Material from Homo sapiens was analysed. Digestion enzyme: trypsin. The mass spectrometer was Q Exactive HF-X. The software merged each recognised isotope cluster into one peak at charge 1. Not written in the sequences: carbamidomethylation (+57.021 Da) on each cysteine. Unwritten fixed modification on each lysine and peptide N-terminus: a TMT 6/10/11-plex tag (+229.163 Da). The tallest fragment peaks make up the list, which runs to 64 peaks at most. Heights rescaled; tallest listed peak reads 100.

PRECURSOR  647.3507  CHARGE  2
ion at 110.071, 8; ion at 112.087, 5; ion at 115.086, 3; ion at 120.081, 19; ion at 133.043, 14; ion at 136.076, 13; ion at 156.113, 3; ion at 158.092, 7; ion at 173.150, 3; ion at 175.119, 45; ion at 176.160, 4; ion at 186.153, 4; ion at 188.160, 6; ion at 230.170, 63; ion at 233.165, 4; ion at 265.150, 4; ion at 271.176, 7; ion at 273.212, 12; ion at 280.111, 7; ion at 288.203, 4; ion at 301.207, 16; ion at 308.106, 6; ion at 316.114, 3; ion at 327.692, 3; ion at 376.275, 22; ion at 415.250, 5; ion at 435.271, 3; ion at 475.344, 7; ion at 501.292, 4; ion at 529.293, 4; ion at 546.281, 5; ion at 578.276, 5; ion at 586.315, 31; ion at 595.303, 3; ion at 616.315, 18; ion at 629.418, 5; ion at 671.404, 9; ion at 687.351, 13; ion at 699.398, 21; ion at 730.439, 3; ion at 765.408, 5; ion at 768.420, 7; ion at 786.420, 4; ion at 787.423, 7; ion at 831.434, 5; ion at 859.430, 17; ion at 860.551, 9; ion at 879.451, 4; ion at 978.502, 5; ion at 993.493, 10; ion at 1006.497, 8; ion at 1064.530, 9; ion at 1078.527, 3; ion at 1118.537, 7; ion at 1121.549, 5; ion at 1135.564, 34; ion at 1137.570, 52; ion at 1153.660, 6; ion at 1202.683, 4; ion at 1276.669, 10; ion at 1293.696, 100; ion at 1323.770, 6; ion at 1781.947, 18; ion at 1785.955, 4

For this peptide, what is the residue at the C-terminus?
Arginine [R].

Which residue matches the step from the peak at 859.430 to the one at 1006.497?
Observed difference: 147.067. Matching residue: phenylalanine (F). Residue mass: 147.068.

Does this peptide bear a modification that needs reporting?
None to report.

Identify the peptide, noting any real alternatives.
ANNGICFLR
Assignment confidence: 99%

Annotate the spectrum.
112.087,Imm-R-17
120.081,Imm-F
133.043,Imm-C(cam)
158.092,y1-17
175.119,y1
230.170,tag ion
271.176,y2-17
273.212,a1
288.203,y2
301.207,b1
415.250,b2
435.271,y3
529.293,b3
578.276,y4-17
586.315,b4
595.303,y4
671.404,a5
699.398,b5
765.408,y6
831.434,a6
859.430,b6
879.451,y7
978.502,a7
993.493,y8
1006.497,b7
1293.696,precursor

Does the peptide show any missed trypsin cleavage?
No, none.

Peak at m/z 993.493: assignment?
The annotation at m/z 993.493 is y8, which stands for the last 8 residues (NNGICFLR), charge 1+.

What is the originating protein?
Glutamine--tRNA ligase (QARS1, P47897), residues 293 to 301.

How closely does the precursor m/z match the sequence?
The calculated value is m/z 647.3504, and the resulting error is +0.5 ppm.